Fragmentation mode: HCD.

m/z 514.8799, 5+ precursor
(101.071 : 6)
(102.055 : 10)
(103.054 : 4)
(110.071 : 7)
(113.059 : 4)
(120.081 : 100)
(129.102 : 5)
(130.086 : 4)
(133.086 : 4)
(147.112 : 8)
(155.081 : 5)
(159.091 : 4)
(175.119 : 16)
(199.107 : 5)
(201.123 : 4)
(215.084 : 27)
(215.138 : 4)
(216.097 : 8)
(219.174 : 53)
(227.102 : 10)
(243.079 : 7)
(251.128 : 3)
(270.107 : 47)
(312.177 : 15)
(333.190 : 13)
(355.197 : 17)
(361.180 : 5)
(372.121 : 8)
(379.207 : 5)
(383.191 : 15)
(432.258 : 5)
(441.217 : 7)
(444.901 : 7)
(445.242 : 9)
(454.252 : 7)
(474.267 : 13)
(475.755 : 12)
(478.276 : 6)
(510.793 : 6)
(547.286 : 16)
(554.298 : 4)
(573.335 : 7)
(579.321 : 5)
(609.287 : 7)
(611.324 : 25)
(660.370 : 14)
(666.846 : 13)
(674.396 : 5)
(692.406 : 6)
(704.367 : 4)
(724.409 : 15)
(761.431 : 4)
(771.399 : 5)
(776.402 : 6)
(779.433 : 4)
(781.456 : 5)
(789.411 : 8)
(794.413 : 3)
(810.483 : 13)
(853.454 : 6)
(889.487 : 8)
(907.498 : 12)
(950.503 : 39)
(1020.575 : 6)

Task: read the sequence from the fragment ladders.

A neutral mass of 2569.363 Da follows from the precursor at m/z 514.8799 with charge 5+.

The y-ion series, read from the C-terminus, with a start of 19.018 (water plus a proton):
y1 175.119: +156.101 = R
y2 312.177: +137.058 = H
y3 441.217: +129.040 = E
y4 554.298: +113.081 = L/I
y5 611.324: +57.026 = G
y6 724.409: +113.085 = L/I
y7 853.454: +129.045 = E
y8 950.503: +97.049 = P
MH+ exceeds the last y ion by 1619.87, corresponding to residues not identified by this step

b ions, from the N-terminus, starting at a proton (1.007):
b ion 379.207: +378.200 = residues not identified by this step
b ion 478.276: +99.069 = V
b ion 579.321: +101.045 = T
b ion 692.406: +113.085 = L/I
b ion 779.433: +87.027 = S
b ion 907.498: +128.065 = Q
b ion 1020.575: +113.077 = L/I

Between the cleavages of b 1020.575 and y 950.503, by the precursor mass: 600.30 = residues not identified by this step

That gives [378.200]VTLSQL[600.30]PELGLEHR; these steps do not settle the rest. Mass does not tell L from I, so L stands for either.

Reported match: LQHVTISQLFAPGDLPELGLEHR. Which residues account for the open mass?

LQH weighs 378.202, for the gap of 378.200.
FAPGDL weighs 600.291, for the gap of 600.30.
Calculated mass 2569.365 Da; observed 2569.363 Da.

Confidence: 0.99
Identified fragments:
- 101.071: imm. Q
- 102.055: imm. E
- 110.071: imm. H
- 120.081: imm. F
- 155.081: int. PG
- 175.119: y1
- 199.107: int. PE-CO
- 201.123: int. VT
- 215.138: int. TI
- 216.097: int. SQ
- 227.102: int. PE
- 270.107: int. PGD
- 312.177: y2
- 355.197: y9+++
- 379.207: b3
- 383.191: int. PGDL
- 441.217: y3
- 444.901: y12+++
- 445.242: b8-H2O++
- 454.252: b8++
- 475.755: y8++
- 478.276: b4
- 510.793: b9++
- 554.298: y4
- 579.321: b5
- 609.287: int. PGDLPE
- 611.324: y5
- 666.846: y12++
- 674.396: b6-H2O
- 692.406: b6
- 724.409: y6
- 761.431: b7-H2O
- 779.433: b7
- 853.454: y7
- 889.487: b8-H2O
- 907.498: b8
- 950.503: y8
- 1020.575: b9